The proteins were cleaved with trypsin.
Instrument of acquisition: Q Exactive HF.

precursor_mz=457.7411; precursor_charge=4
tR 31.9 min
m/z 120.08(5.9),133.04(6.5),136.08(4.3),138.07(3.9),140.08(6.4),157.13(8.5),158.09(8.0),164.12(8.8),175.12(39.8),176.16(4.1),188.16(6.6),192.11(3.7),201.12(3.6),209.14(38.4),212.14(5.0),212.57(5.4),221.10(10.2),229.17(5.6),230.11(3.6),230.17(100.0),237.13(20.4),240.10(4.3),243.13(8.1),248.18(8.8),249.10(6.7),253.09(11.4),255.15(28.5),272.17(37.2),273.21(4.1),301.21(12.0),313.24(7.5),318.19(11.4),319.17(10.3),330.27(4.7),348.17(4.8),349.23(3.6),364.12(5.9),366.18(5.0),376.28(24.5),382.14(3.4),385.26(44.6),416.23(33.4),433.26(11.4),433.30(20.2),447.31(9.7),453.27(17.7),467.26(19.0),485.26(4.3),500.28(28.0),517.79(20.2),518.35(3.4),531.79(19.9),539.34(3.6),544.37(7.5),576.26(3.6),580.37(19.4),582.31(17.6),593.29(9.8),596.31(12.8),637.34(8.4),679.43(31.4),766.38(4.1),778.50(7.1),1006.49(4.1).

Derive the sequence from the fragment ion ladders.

Precursor at m/z 457.7411 and 4+, hence neutral mass 1826.935 Da.

y ladder from the C-terminus, baseline water + proton = 19.018:
y1 175.12: +156.10 = R
y2 272.17: +97.05 = P
y3 385.26: +113.09 = L/I
y4 500.28: +115.02 = D
y5 637.34: +137.06 = H
y6 766.38: +129.04 = E
MH+ minus the last y ion: 1061.56 = a gap (residues unknown)

For the b series, read from the N-terminus and start from a proton (1.007):
b1 301.21: +300.20 = A with the terminal +229.16
b2 416.23: +115.02 = D
b3 576.26: +160.03 = C(+57.02)

Across the two ladders, b 576.26 to the complement of y 766.38: 486.31 = a gap (could be E + K(+229.16), in either order)

Result: [+229.1629]-ADC[+57.0215][486.31 Da]EHDLPR, incomplete where a mass is shown. Any L could be I.

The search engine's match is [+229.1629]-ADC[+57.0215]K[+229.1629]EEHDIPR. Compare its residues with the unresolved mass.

486.31 = K[+229.1629]E (calculated 486.300)
Whole peptide: calculated 1826.935 Da, measured 1826.935.

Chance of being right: 99%
Peak labels: cleaved tag 230.17, y3 385.26, y1 175.12, y2 272.17, b2 416.23, y2-17 255.15, y4 500.28, b5^2 531.79, b4^2 467.26, b6^2 596.31, b1 301.21, y5^2 319.17, y5 637.34, y1-17 158.09, immonium C(cam) 133.04, int EHD-18 364.12, int HDI 366.18, y6 766.38, a1 273.21, b3 576.26, int EHD 382.14